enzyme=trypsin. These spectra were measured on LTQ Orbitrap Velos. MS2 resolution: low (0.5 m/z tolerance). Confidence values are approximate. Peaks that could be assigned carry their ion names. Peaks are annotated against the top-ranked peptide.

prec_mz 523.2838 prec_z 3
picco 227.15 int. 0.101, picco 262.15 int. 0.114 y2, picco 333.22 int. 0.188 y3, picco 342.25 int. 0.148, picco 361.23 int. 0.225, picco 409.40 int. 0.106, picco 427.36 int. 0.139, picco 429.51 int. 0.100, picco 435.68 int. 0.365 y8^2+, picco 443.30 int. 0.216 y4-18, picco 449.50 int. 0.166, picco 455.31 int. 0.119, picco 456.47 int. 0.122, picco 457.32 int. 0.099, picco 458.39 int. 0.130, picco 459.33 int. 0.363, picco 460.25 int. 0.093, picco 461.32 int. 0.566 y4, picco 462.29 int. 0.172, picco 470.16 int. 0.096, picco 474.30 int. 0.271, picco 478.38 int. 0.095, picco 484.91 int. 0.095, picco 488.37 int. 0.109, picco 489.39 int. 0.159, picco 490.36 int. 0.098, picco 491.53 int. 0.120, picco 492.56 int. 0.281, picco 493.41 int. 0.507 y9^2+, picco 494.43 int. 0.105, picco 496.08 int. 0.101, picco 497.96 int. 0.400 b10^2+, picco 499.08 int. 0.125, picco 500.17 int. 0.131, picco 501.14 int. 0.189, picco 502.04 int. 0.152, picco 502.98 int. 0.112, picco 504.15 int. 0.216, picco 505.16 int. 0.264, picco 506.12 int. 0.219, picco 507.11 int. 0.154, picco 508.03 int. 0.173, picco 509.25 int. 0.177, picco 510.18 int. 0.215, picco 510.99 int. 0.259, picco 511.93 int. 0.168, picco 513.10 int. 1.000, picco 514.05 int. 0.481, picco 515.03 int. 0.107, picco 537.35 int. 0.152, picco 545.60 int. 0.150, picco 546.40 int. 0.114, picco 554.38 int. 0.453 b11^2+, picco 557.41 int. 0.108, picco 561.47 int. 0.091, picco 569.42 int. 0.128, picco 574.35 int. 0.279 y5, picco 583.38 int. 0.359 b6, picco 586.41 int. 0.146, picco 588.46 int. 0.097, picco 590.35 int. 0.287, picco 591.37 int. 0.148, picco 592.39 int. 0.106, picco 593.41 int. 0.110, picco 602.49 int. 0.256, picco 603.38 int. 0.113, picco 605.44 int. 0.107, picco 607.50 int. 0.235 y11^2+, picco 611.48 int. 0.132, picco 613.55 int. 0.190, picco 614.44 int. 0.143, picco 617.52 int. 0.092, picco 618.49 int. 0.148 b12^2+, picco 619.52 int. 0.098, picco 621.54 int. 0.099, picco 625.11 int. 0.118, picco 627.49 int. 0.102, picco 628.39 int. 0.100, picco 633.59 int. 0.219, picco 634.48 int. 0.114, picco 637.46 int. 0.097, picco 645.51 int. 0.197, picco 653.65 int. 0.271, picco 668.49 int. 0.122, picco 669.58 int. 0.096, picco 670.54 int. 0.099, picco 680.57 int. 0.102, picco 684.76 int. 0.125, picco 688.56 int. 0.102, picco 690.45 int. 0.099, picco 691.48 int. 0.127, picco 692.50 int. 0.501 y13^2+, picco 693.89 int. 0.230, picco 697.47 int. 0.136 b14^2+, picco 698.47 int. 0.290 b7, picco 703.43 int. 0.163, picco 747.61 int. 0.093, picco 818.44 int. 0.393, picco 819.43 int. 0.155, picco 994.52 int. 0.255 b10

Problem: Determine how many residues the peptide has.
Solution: 15 residues in total.

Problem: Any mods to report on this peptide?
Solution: No, nothing to report.

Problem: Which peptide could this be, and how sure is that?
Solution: AIGIDIDPQAIQASR (99%)

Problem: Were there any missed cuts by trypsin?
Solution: There are none.